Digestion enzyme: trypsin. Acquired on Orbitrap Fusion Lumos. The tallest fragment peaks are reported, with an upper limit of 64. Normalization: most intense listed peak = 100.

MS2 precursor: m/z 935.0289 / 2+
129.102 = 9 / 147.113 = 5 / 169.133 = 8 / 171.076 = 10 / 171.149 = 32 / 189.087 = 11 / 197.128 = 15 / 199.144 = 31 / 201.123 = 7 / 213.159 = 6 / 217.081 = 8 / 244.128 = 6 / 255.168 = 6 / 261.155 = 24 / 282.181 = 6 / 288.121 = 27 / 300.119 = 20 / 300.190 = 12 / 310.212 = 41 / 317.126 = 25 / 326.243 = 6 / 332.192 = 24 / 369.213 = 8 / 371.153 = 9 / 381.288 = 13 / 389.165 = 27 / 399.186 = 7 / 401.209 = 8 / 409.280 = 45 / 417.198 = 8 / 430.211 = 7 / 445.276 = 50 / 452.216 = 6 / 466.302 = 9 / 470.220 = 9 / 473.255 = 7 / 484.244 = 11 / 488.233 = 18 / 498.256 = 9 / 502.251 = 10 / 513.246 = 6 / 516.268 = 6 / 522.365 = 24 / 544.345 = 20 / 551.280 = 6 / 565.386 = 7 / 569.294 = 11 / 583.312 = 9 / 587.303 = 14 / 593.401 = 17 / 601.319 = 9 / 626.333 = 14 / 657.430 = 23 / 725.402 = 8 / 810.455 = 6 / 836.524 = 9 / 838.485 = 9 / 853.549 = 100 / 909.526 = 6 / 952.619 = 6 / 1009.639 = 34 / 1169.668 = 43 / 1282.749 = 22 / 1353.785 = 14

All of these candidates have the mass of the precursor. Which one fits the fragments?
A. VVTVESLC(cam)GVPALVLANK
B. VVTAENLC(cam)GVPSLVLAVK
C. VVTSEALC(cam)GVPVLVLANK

VVTSEALC(cam)GVPVLVLANK (C). Per candidate, the matched b and y ions number 8 for A, 3 for B and 16 for C.

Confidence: high
Assignments: y1 +K = 147.113; y2 +N = 261.155; y3 +A = 332.192; y4 +L = 445.276; y5 +V = 544.345; y6 +L = 657.430; y8 +PV = 853.549; y9 +V = 952.619; y10 +G = 1009.639; y11 +C(cam) = 1169.668; y12 +L = 1282.749; y13 +A = 1353.785; b2 +VV = 199.144; b3 +T = 300.190; b5 +SE = 516.268; b6 +A = 587.303; y1-H2O = 129.102; y2-NH3 = 244.128; y8-NH3 = 836.524; b3-H2O = 282.181; b4-H2O = 369.213; b5-H2O = 498.256; b6-H2O = 569.294; a2 = 171.149; VP-CO internal = 169.133; TS-H2O internal = 171.076; TS internal = 189.087; VP internal = 197.128; VT internal = 201.123; VL internal = 213.159; SE internal = 217.081; SEA internal = 288.121; PVL internal = 310.212; C(cam)GV internal = 317.126; LVL internal = 326.243; TSEA internal = 389.165; VPVL internal = 409.280; VTSE internal = 417.198; LC(cam)GV internal = 430.211; PVLVL internal = 522.365; PVLVLA internal = 593.401